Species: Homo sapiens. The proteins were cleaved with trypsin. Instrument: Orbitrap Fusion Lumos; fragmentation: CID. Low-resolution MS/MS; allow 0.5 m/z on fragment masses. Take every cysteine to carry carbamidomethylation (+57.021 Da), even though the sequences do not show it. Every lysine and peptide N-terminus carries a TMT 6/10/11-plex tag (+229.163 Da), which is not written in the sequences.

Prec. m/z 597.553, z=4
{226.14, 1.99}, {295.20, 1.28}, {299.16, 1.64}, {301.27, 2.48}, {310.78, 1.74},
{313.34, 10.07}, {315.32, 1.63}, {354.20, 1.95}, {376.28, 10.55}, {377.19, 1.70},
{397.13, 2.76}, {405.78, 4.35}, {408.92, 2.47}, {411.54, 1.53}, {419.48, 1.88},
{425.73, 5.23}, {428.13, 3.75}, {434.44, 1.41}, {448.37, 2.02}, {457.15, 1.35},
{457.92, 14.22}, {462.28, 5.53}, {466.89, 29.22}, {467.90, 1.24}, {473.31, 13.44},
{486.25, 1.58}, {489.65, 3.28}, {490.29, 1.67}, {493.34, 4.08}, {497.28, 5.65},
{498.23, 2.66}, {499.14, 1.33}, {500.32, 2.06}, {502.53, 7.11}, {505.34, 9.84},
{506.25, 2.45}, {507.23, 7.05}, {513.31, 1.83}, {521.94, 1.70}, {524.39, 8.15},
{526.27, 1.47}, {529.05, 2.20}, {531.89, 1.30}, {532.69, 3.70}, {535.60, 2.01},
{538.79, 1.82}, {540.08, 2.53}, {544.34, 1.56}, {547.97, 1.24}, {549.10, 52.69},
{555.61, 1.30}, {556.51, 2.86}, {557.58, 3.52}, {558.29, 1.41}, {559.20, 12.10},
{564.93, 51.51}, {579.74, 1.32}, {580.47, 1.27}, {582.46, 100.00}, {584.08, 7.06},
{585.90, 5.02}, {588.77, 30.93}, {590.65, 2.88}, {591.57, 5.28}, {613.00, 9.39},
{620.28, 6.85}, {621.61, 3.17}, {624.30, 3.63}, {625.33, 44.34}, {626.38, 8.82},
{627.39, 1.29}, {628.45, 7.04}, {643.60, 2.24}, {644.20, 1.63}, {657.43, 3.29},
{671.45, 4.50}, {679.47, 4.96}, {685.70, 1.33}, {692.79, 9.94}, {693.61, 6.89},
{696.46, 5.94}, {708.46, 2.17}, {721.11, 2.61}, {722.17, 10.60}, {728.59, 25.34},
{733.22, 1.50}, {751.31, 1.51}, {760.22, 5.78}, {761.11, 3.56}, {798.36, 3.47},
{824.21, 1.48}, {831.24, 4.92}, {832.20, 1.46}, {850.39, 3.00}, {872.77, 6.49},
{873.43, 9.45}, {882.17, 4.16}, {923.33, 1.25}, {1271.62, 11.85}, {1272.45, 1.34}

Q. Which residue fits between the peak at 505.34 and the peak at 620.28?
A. The match is aspartate (D): gap 114.94, residue mass 115.03.

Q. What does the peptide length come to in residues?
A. A total of 19 residues.

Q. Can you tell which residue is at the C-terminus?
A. K = lysine.

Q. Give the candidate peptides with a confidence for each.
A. {"APVQPQQS(+79.97)PAAAPGGTDEK": 0.99}

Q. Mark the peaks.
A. 376.28 -> y1; 505.34 -> y2; 620.28 -> y3; 466.89 -> y7(2+); 882.17 -> y15(2+); 301.27 -> b1; 497.28 -> b3; 625.33 -> b4; 313.34 -> b4(2+); 722.17 -> b5; 850.39 -> b6; 657.43 -> b10(2+); 692.79 -> b11(2+); 728.59 -> b12(2+); 524.39 -> b8-H3PO4(2+); 679.47 -> b12-H3PO4(2+); 613.00 -> b9-H2O(2+) or y11-H2O(2+); 377.19 -> y1 13C; 506.25 -> y2 13C; 626.38 -> b4 13C